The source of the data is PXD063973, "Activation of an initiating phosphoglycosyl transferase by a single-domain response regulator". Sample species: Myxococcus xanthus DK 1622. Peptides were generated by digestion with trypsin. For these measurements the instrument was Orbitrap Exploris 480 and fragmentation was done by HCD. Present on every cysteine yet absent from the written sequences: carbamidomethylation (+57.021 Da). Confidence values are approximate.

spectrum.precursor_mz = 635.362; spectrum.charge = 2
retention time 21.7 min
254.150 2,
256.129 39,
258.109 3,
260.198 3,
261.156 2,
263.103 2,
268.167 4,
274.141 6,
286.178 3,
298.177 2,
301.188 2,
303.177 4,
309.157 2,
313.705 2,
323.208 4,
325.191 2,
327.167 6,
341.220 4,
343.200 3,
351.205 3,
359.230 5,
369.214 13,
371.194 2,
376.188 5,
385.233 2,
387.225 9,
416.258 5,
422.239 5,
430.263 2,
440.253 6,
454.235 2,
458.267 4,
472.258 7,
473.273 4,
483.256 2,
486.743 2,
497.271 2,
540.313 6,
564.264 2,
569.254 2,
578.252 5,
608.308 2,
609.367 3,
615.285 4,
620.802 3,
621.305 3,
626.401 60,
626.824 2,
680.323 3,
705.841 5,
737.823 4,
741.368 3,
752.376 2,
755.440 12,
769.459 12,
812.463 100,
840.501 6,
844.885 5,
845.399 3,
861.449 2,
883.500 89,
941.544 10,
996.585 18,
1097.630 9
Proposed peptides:
- ATTLAGEPILQR [near certain]
Formula: C55H96N16O18 | Calculated monoisotopic mass: 1268.7089 Da | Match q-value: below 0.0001 | Protein's organism: Myxococcus xanthus | Neutral mass: 1268.709 Da | Order not shown by the fragments: A1-T2, Q11-R12
Explained peaks: y7 812.46, y8 883.50, y5 626.40, b3-H2O 256.13, y9 996.59, b4-H2O 369.21, y6 755.44, y10 1097.63, b4 387.23, y10-H2O^2 540.31, b3 274.14, b5-H2O 440.25, a4 359.23, y3 416.26, internal-TLA-H2O 268.17, y2 303.18, b5 458.27, internal-TLAG 343.20, internal-TLA 286.18, y5-NH3 609.37, internal-AGE 258.11, b8 741.37, internal-LAGE 371.19, a5 430.26, b6-H2O 497.27